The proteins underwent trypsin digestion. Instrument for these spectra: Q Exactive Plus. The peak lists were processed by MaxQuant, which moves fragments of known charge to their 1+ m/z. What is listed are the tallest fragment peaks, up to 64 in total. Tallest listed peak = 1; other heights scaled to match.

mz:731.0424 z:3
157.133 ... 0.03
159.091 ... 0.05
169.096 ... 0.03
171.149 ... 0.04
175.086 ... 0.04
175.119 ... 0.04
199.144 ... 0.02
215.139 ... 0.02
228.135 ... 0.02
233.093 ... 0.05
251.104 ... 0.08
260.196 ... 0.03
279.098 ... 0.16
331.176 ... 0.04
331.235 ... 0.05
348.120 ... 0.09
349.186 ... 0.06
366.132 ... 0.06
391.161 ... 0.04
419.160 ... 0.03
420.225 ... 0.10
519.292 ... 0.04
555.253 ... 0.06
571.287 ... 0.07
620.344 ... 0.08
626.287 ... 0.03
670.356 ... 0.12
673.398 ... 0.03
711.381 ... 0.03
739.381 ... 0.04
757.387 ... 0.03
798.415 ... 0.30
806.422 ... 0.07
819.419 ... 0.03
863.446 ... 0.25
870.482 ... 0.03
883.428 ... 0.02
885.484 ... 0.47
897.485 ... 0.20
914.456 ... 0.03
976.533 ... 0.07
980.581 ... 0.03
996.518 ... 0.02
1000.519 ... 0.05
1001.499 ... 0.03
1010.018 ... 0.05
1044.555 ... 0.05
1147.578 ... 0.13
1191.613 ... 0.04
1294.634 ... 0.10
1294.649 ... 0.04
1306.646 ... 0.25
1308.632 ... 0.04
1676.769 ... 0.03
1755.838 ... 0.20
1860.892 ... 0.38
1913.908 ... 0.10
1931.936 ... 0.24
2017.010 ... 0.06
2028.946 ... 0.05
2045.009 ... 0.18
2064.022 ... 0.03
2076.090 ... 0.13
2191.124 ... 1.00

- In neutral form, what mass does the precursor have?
  Mass (neutral) 2190.105 Da, computed as (m/z − 1.00728) × 3.

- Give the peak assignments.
  m/z 2191.124: parent+
m/z 885.484: y8+
m/z 1860.892: b16+
m/z 798.415: b7+
m/z 1306.646: b11+
m/z 1931.936: b17+
m/z 897.485: b8+
m/z 2045.009: b18+
m/z 2076.090: y18+
m/z 1147.578: y10+
m/z 670.356: b6+
m/z 1913.908: b17-H2O+
m/z 571.287: b5+
m/z 2017.010: a18+
m/z 555.253: PDRAD internal
m/z 1000.519: y9+
m/z 1044.555: b9+
m/z 331.235: y3+
m/z 1294.649: y11+
m/z 1191.613: b10+
m/z 673.398: y6+
m/z 260.196: y2+
m/z 626.287: PDRADA internal
m/z 228.135: VQ internal

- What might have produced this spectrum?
  DREGIVQVFFDPDRADALK - very high